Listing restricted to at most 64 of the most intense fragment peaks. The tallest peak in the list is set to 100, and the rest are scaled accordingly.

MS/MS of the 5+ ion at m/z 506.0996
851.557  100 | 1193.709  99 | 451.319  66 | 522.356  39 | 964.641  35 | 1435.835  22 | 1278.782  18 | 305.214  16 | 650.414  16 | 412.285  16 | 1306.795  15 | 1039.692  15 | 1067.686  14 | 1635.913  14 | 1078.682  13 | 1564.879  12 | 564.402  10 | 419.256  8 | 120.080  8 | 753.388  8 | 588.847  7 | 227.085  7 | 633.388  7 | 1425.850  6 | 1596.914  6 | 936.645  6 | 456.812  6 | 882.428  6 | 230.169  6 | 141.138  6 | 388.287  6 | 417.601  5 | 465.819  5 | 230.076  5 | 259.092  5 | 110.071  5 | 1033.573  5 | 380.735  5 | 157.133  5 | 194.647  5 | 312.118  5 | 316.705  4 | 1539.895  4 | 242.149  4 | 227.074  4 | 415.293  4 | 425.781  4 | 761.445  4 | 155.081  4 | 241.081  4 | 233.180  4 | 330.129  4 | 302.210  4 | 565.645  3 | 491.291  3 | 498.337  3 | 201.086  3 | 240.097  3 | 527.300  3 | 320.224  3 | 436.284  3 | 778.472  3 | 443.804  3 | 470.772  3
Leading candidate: [+304.2071]-NK[+304.2071]LNDLEEALQQAK[+304.2071]
Confidence: firm, 99%
Runners-up: none
PTMs: a TMTpro tag on the N-terminus, a TMTpro tag on K2 and a TMTpro tag on K14 | Cleavages seen: 13 of 13 | From protein: Keratin, type II cytoskeletal 2 epidermal (KRT2, P35908) | Order not shown by the fragments: none
Identified fragments:
mz,ion
201.086,internal-EA
230.076,internal-ND
241.081,internal-EE-H2O
242.149,internal-LQ
259.092,internal-EE
305.214,tag ion
312.118,internal-EEA-H2O
330.129,internal-EEA
419.256,b1
451.319,y1
522.356,y2
588.847,b5-NH3++
633.388,y3-NH3
650.414,y3
761.445,y4-NH3
778.472,y4
851.557,b2
936.645,a3
964.641,b3
1078.682,b4
1193.709,b5
1306.795,b6
1435.835,b7
1564.879,b8
1635.913,b9

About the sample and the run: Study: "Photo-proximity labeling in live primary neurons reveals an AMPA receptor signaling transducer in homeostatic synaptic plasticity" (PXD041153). Sample source (organism): Rattus norvegicus. Sample details: material: primary neurons. Proteolysis was carried out with trypsin. Spectra were acquired on Orbitrap Exploris 480. Processing: isotope clusters collapsed and converted to charge 1; other peaks left as measured.